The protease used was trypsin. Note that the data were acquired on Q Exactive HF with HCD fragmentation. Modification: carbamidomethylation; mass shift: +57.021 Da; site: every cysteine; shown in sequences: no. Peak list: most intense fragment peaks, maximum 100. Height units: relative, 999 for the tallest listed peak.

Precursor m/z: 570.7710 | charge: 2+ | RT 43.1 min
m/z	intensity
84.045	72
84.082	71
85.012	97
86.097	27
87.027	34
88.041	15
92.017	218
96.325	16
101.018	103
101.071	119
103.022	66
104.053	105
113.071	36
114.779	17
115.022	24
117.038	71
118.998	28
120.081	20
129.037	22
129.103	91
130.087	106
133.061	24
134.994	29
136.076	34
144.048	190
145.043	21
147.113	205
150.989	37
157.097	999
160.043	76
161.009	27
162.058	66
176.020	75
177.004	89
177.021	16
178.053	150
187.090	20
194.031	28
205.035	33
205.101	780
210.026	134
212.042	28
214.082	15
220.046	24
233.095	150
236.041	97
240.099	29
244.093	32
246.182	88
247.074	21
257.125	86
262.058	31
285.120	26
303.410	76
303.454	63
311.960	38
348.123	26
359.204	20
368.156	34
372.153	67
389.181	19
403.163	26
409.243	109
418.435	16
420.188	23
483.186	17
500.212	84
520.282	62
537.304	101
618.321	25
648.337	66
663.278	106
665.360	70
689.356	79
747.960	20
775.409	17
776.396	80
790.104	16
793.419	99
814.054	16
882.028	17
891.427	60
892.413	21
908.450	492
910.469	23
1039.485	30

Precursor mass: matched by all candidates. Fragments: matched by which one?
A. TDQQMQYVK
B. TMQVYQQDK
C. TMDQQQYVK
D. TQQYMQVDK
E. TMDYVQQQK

C
Number of matched b and y ions: 5 for A, 4 for B, 10 for C, 2 for D and 6 for E.

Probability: 0.99
Peak assignments: 84.045 is immonium Q-NH3; 84.082 is immonium K-NH3; 88.041 is immonium D; 101.071 is immonium Q; 104.053 is immonium M; 129.103 is y1-H2O; 130.087 is y1-NH3; 136.076 is immonium Y; 147.113 is y1; 205.101 is a2; 233.095 is b2; 246.182 is y2; 348.123 is b3; 372.153 is internal-DQQ; 409.243 is y3; 420.188 is internal-QQY; 500.212 is internal-DQQQ; 520.282 is y4-NH3; 537.304 is y4; 648.337 is y5-NH3; 665.360 is y5; 776.396 is y6-NH3; 793.419 is y6; 891.427 is y7-NH3; 908.450 is y7; 1039.485 is y8